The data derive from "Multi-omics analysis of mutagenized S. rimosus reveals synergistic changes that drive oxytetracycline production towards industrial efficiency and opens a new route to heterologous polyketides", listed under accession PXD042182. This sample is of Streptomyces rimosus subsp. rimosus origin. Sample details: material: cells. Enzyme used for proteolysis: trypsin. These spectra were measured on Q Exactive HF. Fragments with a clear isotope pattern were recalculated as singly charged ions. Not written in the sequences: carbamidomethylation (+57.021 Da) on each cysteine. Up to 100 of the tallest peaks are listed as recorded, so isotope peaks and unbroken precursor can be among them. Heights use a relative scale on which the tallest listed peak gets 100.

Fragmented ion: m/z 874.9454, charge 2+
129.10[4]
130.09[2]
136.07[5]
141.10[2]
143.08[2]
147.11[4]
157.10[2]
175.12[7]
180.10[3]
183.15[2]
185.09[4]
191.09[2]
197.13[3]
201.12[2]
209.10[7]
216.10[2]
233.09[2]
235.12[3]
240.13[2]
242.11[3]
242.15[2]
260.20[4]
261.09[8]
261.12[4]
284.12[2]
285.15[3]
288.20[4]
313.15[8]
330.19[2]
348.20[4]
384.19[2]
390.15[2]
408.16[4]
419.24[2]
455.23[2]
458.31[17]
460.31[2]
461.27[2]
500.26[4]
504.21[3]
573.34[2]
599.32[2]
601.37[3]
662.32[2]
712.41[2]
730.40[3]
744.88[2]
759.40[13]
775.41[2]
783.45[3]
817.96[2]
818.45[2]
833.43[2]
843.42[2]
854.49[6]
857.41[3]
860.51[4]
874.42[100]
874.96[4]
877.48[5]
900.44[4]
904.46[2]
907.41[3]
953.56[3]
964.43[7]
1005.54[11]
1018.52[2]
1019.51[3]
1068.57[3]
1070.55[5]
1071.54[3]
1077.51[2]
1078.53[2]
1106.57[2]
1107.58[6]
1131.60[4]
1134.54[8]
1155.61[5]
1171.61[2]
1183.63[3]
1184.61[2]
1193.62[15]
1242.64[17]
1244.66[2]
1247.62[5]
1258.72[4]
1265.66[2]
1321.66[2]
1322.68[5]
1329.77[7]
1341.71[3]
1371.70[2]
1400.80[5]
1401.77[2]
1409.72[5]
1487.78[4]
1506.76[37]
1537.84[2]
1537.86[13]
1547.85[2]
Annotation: 1242.64: y12, 261.09: b2, 175.12: y1, 854.49: y8, 1155.61: y11, 408.16: b3, 500.26: y4, 1341.71: y13, 1068.57: y10, 783.45: y7, 953.56: y9, 712.41: y6, 390.15: b3-H2O, 233.09: a2, 744.88: y14++, 599.32: y5
Candidate: EMFVSSDVAALVSHTR
Match probability: 0.90
Could also be: n/a
Molecular formula: C75H121N21O25S; Calculated mass: 1747.8563 Da; Precursor error: +11.4 ppm; Bonds covered: 12 of 15; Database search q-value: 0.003; Neutral mass: 1747.876 Da